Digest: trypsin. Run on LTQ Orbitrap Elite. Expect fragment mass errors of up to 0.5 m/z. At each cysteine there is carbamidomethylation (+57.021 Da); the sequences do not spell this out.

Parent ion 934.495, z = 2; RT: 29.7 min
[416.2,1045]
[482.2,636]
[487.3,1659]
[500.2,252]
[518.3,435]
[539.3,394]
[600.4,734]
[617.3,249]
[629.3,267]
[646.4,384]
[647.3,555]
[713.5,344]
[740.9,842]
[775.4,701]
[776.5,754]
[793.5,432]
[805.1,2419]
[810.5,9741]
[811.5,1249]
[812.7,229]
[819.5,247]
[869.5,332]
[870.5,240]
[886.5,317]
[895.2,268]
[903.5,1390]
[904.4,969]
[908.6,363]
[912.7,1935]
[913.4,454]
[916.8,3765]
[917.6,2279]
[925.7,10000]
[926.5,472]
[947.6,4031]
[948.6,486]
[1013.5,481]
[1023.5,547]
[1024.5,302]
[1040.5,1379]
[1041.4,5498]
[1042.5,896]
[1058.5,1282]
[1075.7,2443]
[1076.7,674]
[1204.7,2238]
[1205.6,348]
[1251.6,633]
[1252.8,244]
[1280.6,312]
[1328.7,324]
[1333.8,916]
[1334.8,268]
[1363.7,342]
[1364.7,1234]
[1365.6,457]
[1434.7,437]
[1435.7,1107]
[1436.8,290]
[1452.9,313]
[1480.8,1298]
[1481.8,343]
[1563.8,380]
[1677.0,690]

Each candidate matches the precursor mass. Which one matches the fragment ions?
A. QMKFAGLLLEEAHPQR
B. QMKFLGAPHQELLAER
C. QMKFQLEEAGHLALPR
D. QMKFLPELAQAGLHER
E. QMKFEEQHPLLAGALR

E, peptide QMKFEEQHPLLAGALR.

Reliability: 99%
Peak assignments: 416.2 -> y(4) | 487.3 -> y(5) | 518.3 -> b(4)-NH3 | 600.4 -> y(6) | 646.4 -> b(5)-H2O | 647.3 -> b(5)-NH3 | 713.5 -> y(7) | 740.9 -> y(13)^2 | 775.4 -> b(6)-H2O | 776.5 -> b(6)-NH3 | 805.1 -> y(14)^2 | 810.5 -> y(8) | 811.5 -> y(8) 13C | 903.5 -> b(7)-H2O | 925.7 -> parent-H2O^2 | 947.6 -> y(9) | 948.6 -> y(9) 13C | 1040.5 -> b(8)-H2O | 1041.4 -> b(8)-NH3 | 1042.5 -> b(8)-NH3 13C | 1058.5 -> b(8) | 1075.7 -> y(10) | 1076.7 -> y(10) 13C | 1204.7 -> y(11) | 1205.6 -> y(11) 13C | 1251.6 -> b(10)-NH3 | 1252.8 -> b(10)-NH3 13C | 1333.8 -> y(12) | 1334.8 -> y(12) 13C | 1363.7 -> b(11)-H2O | 1364.7 -> b(11)-NH3 | 1365.6 -> b(11)-NH3 13C | 1434.7 -> b(12)-H2O | 1435.7 -> b(12)-NH3 | 1436.8 -> b(12)-NH3 13C | 1452.9 -> b(12) | 1480.8 -> y(13) | 1563.8 -> b(14)-NH3